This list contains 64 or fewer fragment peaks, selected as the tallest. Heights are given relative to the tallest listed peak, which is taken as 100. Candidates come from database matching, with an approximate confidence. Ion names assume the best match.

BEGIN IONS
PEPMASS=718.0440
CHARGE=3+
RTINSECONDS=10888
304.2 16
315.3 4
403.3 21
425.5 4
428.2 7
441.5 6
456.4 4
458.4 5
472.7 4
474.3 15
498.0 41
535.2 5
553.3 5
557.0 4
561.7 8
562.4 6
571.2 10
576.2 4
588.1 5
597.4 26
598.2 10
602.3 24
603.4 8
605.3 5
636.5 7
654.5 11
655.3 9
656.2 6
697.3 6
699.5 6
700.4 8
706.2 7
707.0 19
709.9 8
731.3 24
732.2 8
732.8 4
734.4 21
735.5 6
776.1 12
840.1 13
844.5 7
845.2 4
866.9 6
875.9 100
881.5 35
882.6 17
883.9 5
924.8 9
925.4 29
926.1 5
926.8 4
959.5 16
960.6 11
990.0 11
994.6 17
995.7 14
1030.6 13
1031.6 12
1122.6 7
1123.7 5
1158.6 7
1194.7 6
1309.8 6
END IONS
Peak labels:
y2	304.2
y3	403.3
b2	458.4
y4	474.3
b6²⁺	498.0
b8²⁺	597.4
y5	602.3
y5+i	603.4
b3	605.3
y11²⁺	636.5
y12²⁺	709.9
y6	731.3
y6+i	732.2
b4	734.4
b4+i	735.5
b11²⁺	776.1
b12²⁺	840.1
y7	844.5
b13²⁺	875.9
b5	881.5
b5+i	882.6
b14²⁺	925.4
y8	959.5
y8+i	960.6
b6	994.6
y9	1030.6
b7	1122.6
b7+i	1123.7
y10	1158.6
Possible peptides:
1) [+229.1629]-DLFEFLQADLEQAVER | high
Modified residues: a TMT 6/10/11-plex tag on the N-terminus; Formula: C94[13C]4H151N22[15N]O31; Calculated monoisotopic mass: 2151.1051 Da; Share of listed intensity explained: 68%; Bond coverage: 13 of 15; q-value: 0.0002; Protein match: RBR-type E3 ubiquitin transferase (PAPYR_625, A0ABQ8V0M3); Protein positions: 474-489; Organism: Paratrimastix pyriformis; Measured neutral mass: 2151.110 Da; Order not shown by the fragments: D1-L2, E15-R16

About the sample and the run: Derived from Paratrimastix pyriformis. Recorded for this sample: material: cells; tmt channels: differential centrifugation subcellular fractions (LOPIT). The sample was digested using trypsin. Spectra were acquired by CID fragmentation; the instrument was Orbitrap Fusion. MS2 resolution: low (0.5 m/z tolerance).